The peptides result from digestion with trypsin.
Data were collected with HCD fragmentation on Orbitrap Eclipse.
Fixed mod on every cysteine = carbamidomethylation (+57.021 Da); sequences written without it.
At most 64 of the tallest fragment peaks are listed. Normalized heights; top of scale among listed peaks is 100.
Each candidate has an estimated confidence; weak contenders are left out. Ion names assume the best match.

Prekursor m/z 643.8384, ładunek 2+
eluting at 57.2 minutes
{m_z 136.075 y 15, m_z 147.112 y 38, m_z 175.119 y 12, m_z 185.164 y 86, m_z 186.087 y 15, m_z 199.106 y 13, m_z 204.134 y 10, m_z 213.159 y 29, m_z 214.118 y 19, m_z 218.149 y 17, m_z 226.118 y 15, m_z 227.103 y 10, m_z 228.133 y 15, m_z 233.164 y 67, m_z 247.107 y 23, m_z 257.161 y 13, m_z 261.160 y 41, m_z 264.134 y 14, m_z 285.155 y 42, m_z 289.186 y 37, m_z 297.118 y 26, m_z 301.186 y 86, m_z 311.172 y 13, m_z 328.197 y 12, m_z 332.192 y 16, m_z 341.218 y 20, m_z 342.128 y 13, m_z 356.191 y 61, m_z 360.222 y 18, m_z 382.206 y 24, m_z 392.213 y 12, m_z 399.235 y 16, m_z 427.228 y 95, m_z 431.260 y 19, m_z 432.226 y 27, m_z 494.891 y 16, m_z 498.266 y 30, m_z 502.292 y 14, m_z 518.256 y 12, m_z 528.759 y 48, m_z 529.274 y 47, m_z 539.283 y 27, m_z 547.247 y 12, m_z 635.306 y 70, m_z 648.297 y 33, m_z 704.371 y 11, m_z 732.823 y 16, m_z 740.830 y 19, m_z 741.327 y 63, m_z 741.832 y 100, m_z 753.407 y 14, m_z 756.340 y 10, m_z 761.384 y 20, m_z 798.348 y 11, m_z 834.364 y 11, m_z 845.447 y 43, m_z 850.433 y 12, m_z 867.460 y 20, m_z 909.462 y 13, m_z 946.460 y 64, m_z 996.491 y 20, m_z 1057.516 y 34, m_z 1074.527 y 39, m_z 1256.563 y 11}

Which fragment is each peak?
147.112 y1 +K, 204.134 y2 +G, 301.186 y3 +P, 432.226 y4 +M, 547.247 y5 +D, 648.297 y6 +T, 761.384 y7 +L, 946.460 y9 +GQ, 1074.527 y10 +Q, 213.159 b2 +LV, 341.218 b3 +Q, 528.759 y10-H2O++, 185.164 a2, 285.155 internal VQG, 427.228 internal QGQL

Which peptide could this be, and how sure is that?
#1 LVQGQLTDMPGK | very strong, 99%
Another precursor seems to contribute: QYENTIFTGSK, 2+, precursor 644.31. Ions: 392.213 y4, 539.283 y5, 753.407 y7, 867.460 y8, 996.491 y9